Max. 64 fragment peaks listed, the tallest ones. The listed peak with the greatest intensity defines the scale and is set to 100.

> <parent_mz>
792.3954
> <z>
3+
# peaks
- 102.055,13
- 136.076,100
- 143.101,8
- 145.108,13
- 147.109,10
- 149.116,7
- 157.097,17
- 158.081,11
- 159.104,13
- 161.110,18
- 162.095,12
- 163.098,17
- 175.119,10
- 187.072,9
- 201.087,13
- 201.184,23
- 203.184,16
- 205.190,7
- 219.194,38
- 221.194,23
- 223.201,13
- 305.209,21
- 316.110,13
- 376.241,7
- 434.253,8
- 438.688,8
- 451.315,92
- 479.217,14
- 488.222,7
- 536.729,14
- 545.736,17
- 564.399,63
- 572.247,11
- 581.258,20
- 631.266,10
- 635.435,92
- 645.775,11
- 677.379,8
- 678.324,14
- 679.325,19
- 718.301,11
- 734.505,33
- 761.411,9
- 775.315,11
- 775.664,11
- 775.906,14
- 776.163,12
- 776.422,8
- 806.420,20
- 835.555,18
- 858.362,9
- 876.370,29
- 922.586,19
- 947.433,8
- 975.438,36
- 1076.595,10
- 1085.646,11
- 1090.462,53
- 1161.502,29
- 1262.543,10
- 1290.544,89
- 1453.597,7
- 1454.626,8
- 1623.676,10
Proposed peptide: [+42.0106]-SDRETSGTVDAEYSTVALK[+304.2054], almost certain
PTMs: acetylation on the N-terminus and an iTRAQ 8-plex tag on K19 | Formula: C93[13C]7H163N26[15N]O39 | Theoretical neutral mass: 2374.1807 Da | Mass error: -6.9 ppm | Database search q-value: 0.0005 | Protein's organism: Phaeodactylum tricornutum | Neutral mass: 2374.164 Da | Residues whose order the peaks leave open: S1-T5
Matched peaks: 136.076 -> Imm-Y, 635.435 -> y3, 451.315 -> y1, 1290.544 -> b12, 564.399 -> y2, 1090.462 -> b10, 975.438 -> b9, 734.505 -> y4, 1161.502 -> b11, 876.370 -> b8, 581.258 -> b11++, 922.586 -> y6, 835.555 -> y5, 545.736 -> b10++, 536.729 -> b10-H2O++, 479.217 -> b9-H2O++, 201.087 -> internal-AE, 102.055 -> a1, 645.775 -> b12++, 1085.646 -> y7, 775.315 -> b7, 572.247 -> b11-H2O++, 718.301 -> b6, 1262.543 -> a12, 631.266 -> b5, 1623.676 -> b15-H2O, 858.362 -> b8-H2O, 187.072 -> internal-DA, 438.688 -> b8++, 1453.597 -> b13, 488.222 -> b9++

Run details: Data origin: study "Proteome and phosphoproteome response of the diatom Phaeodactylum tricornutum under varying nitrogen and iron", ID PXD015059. The analysed material came from Phaeodactylum tricornutum. Sample details: material: cells. Digestion protease: trypsin. Measurements were performed with LTQ Orbitrap Velos as the instrument.